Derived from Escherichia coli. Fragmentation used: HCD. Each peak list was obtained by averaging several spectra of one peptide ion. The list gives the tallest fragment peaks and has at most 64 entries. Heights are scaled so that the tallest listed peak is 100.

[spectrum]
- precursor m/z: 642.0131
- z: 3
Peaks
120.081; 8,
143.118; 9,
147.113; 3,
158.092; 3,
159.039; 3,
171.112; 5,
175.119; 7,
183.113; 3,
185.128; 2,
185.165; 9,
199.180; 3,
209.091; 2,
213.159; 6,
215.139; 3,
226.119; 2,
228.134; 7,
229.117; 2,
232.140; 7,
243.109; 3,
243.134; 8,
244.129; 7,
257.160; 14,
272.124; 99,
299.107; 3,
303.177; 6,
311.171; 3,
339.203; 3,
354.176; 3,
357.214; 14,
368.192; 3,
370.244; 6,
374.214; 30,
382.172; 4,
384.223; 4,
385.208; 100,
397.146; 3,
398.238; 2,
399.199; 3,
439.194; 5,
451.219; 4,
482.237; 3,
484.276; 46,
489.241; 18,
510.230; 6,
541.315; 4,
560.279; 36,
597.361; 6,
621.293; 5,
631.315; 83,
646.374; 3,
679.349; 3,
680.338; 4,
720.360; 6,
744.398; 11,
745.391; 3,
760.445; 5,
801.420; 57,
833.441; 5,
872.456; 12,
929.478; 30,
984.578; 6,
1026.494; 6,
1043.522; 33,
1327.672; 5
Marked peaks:
- 175.119: y1+
- 232.140: y2+
- 303.177: y3+
- 374.214: y4+
- 489.241: y5+
- 560.279: y6+
- 631.315: y7+
- 744.398: y8+
- 801.420: y9+
- 872.456: y10+
- 929.478: y11+
- 1043.522: y12+
- 1327.672: y16+
- 159.039: b1+
- 272.124: b2+
- 385.208: b3+
- 484.276: b4+
- 597.361: b5+
- 158.092: y1-NH3+
- 1026.494: y12-NH3+
- 244.129: a2+
- 357.214: a3+
- 143.118: int(IG-CO)
- 171.112: int(IG)
- 185.128: int(IA)
- 185.165: int(IV-CO)
- 213.159: int(IV)
- 228.134: int(IN)
- 243.109: int(NGA)
- 745.391: y8+ M+1
Best match: (+43.01)-DLIVIGGGINGAGIAADAAGR
Match probability: 0.99
Mods: carbamylation on the N-terminus
Theoretical neutral mass: 1923.0174 Da
Explained intensity: 82%
Organism: Escherichia coli